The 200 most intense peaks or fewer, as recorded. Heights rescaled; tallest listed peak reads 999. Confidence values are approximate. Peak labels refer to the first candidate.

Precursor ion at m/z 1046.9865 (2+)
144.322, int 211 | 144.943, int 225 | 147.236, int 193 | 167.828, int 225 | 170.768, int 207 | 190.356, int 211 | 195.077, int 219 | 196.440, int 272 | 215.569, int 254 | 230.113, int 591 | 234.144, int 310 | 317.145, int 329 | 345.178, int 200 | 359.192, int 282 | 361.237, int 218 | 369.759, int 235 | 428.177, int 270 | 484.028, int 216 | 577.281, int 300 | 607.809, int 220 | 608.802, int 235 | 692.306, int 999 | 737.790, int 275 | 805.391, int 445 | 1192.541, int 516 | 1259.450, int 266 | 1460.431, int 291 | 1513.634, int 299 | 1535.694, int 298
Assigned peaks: y2 +SK at 234.144, y5 +DVE at 577.281, y6 +N[+0.9840] at 692.306, y7 +L at 805.391, y10 +NC[+57.0215]I at 1192.541, b2 +TQ at 230.113, b3 +S at 317.145, y3-H2O at 345.178, b4-H2O at 428.177
Proposed peptide: TQSELENVNC[+57.0215]ILN[+0.9840]DVESK [90%]
Formula: C85H141N23O36S
Error: -2.2 ppm
Matched intensity: 45%
Bond coverage: 7 of 17
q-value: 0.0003
Protein: Myosin-9 (MYH9, A0A671YF00)
Residues: 1290-1307
Taxon: Sparus aurata
Observed mass: 2091.958 Da
Order taken from the database: T1-Q2, E4-V8, N9-I11, D14-E16, S17-K18

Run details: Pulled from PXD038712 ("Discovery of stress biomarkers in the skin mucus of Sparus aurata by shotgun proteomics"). This sample is of Sparus aurata origin. Recorded for this sample: material: skin mucus; treatment: hypoxia. Peptides were produced with trypsin as the protease. MS instrument: Q Exactive.